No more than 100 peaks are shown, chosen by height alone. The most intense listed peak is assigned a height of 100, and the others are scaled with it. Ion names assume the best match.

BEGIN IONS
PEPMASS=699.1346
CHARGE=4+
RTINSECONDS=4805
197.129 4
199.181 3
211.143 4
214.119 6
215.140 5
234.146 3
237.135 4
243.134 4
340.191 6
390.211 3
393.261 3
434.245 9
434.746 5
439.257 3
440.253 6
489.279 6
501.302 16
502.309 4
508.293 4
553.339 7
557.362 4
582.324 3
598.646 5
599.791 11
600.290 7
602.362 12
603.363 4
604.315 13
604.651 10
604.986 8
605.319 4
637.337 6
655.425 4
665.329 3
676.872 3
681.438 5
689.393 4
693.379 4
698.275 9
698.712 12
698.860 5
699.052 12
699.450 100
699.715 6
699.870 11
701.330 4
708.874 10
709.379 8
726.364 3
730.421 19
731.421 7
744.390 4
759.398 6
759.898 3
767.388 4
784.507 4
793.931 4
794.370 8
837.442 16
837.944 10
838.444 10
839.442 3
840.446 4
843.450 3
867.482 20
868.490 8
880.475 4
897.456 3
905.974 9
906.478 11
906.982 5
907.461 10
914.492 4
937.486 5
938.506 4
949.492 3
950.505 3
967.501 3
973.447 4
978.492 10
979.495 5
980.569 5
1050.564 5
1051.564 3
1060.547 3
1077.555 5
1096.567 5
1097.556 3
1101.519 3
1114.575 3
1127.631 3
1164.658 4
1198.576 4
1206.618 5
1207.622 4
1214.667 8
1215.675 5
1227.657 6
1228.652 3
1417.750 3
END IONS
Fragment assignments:
| m/z | ion |
|---|---|
| 665.329 | y5 |
| 794.370 | y6 +E |
| 907.461 | y7 +I |
| 978.492 | y8 +A |
| 1077.555 | y9 +V |
| 1206.618 | y10 +E |
| 708.874 | y12++ +PI |
| 759.398 | y13++ +T |
| 214.119 | b2 +VN |
| 937.486 | b8 |
| 1050.564 | b9 +I |
| 582.324 | b10++ +I |
| 689.393 | b12++ +LT |
| 840.446 | b22+++ |
| 914.492 | y8-CH4SO |
| 1060.547 | y9-NH3 |
| 676.872 | y12-CH4SO++ |
| 439.257 | PIEV internal |
| 709.379 | y12++ isotope |
| 759.898 | y13++ isotope |
| 979.495 | y8 isotope |
| 1051.564 | b9 isotope |
| 1207.622 | y10 isotope |
Putative peptide: VNVTHKEEIILTPIEVAIEDM[+15.9949]QKK (high)
Modified residues: oxidation on M21
Elemental formula: C123H209N31O40S
Calculated mass: 2792.4994 Da
Intensity explained: 17%
Bond coverage: 13 of 23
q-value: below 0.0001
Source protein: Dedicator of cytokinesis protein 7 (DOCK7, Q96N67)
Protein positions: 1980-2003
Neutral mass: 2792.509 Da
Order taken from the database: V1-N2, V3-E8, P13-I14, D20-Q22

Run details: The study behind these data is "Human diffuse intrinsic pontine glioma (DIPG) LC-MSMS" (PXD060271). Source species: Homo sapiens. Digest: trypsin. The instrument was Q Exactive HF, and the fragmentation method was HCD.